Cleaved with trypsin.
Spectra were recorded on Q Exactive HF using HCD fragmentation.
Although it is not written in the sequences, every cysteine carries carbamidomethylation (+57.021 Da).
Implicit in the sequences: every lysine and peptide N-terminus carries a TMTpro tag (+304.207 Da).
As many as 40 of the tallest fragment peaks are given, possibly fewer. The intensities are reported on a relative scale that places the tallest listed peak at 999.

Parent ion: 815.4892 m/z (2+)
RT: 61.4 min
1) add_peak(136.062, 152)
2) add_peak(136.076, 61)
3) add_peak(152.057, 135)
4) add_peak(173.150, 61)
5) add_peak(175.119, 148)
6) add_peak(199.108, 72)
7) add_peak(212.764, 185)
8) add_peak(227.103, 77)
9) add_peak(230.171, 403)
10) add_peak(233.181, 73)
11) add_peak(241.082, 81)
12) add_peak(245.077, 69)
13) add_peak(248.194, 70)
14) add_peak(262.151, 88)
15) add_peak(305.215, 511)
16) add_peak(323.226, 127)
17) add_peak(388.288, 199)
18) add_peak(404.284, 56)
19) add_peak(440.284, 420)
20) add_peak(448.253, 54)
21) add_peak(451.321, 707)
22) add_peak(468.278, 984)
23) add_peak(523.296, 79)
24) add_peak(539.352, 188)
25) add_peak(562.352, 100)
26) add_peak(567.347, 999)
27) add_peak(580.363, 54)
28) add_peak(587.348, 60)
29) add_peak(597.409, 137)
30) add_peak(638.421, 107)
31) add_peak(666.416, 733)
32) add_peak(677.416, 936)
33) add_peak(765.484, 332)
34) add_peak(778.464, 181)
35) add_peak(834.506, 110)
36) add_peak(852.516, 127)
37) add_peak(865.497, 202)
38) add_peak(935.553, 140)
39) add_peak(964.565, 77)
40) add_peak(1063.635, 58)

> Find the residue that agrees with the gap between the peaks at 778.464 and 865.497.
The peaks are 87.033 apart, matching serine (S) with residue mass 87.032.

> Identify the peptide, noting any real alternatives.
1. YVVVSTPEK [near certain]

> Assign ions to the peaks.
ion	m/z
b2	567.347
b1	468.278
y3	677.416
b3	666.416
y1	451.321
intact tag	305.215
a1	440.284
b4	765.484
y5	865.497
a2	539.352
y4	778.464
b6-H2O	935.553
b5	852.516
b5-H2O	834.506
a3	638.421
y2-H2O	562.352
internal-PE	227.103
y6	964.565
internal-TP	199.108
immonium Y	136.076
y7	1063.635
y2	580.363

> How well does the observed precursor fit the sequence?
With a calculated m/z of 815.4890, the error comes to +0.2 ppm.